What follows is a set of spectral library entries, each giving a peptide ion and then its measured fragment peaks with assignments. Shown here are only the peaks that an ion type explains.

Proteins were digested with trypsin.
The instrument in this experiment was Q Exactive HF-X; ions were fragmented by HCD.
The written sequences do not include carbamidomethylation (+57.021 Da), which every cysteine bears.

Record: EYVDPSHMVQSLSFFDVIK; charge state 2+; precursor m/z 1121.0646
120.083: 1824 (Imm-F)
129.104: 2445 (y1-H2O)
130.088: 1132 (y1-NH3)
147.115: 2579 (y1)
213.163: 1327 (int. VI)
215.105: 1456 (int. VD)
260.201: 3883 (y2)
265.121: 1653 (a2)
293.118: 2464 (b2)
359.270: 2632 (y3)
474.300: 1713 (y4)
497.209: 1328 (int. SFFD)
552.266: 1426 (int. PSHMV)
621.374: 1684 (y5)
728.346: 1270 (b13-H2O 2+)
775.911: 1931 (y13 2+)
828.367: 1115 (b7)
855.474: 2044 (y7)
867.960: 10000 (y15 2+)
925.472: 2114 (y16 2+)
959.392: 2051 (b8)
1048.039: 1330 (y18-NH3 2+)
1055.589: 1606 (y9)
1058.486: 1789 (b9)
1112.062: 7320 (parent-H2O 2+)
1183.647: 2638 (y10)
1186.525: 1194 (b10)
1282.727: 2971 (y11)
1413.763: 2233 (y12)
1734.893: 1556 (y15)
Match confidence: 0.99